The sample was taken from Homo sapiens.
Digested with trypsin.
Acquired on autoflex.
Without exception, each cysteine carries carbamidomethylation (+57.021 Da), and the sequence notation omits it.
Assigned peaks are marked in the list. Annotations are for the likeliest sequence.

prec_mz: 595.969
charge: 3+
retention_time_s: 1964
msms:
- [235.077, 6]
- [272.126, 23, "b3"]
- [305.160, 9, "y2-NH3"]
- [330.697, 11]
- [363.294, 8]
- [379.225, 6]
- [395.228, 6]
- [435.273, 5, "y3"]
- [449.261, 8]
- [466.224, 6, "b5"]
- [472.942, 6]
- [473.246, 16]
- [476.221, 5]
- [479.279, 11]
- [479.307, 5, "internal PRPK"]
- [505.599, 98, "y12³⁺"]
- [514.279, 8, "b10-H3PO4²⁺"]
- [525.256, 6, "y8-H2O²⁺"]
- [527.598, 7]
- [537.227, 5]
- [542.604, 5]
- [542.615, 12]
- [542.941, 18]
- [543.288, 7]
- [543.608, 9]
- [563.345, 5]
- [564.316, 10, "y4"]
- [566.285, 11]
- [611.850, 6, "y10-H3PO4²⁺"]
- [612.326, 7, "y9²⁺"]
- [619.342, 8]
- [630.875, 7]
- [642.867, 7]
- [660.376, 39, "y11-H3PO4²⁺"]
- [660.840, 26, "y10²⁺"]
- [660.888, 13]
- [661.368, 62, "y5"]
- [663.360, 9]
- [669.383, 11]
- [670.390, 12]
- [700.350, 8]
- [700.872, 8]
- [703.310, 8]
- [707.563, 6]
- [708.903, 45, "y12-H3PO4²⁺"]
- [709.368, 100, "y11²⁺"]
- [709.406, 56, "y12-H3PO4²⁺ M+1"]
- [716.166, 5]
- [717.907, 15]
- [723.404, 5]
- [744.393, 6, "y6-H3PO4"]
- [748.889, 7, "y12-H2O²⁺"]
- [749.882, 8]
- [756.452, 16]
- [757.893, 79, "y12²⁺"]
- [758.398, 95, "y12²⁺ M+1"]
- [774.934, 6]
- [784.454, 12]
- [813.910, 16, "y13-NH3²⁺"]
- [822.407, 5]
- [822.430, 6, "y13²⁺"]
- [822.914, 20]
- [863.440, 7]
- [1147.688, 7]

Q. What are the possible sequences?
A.
- AAEPPPRPKT(+79.97)PEIFR [0.99]